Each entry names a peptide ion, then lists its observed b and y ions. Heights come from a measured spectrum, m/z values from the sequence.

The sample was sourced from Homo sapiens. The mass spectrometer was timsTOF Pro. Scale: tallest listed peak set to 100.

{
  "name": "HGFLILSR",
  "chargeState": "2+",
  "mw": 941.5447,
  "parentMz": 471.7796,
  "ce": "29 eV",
  "peakList": [[805.493, 100, "y7"], [601.403, 89, "y5"], [455.240, 58, "b4"], [488.319, 54, "y4"], [342.156, 51, "b3"], [568.324, 49, "b5"], [748.472, 38, "y6"], [262.151, 35, "y2"], [375.235, 35, "y3"], [768.440, 29, "b7"]]
}

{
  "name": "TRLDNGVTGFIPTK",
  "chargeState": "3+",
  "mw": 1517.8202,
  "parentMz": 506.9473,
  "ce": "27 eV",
  "peakList": [[763.435, 100, "y7"], [657.331, 97, "b6"], [662.387, 82, "y6"], [486.267, 75, "b4"], [345.213, 70, "y3"], [329.169, 57, "b6 2+"], [429.227, 54, "b8 2+"], [248.160, 45, "y2"], [371.240, 39, "b3"], [382.221, 39, "y7 2+"], [756.400, 37, "b7"], [458.297, 30, "y4"], [631.343, 28, "y12 2+"], [1061.537, 27, "b10"], [605.366, 26, "y5"], [600.310, 23, "b5"], [862.503, 17, "y8"]]
}

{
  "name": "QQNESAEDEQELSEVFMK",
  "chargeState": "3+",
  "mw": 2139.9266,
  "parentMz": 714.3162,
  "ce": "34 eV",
  "peakList": [[740.365, 100, "y6"], [278.153, 41, "y2"], [853.449, 38, "y7"], [658.279, 35, "b6"], [787.322, 35, "b7"], [425.222, 34, "y3"], [500.210, 31, "b4"], [653.333, 28, "y5"], [587.242, 27, "b5"], [982.491, 27, "y8"], [524.290, 26, "y4"], [371.167, 20, "b3"], [1031.391, 20, "b9"], [902.349, 14, "b8"], [555.779, 14, "y9 2+"], [257.124, 13, "b2"], [1110.550, 10, "y9"], [742.335, 9, "y12 2+"], [620.300, 9, "y10 2+"], [427.228, 8, "y7 2+"], [1354.620, 7, "y11"], [1239.593, 6, "y10"], [1288.492, 3, "b11"], [1159.450, 1, "b10"]]
}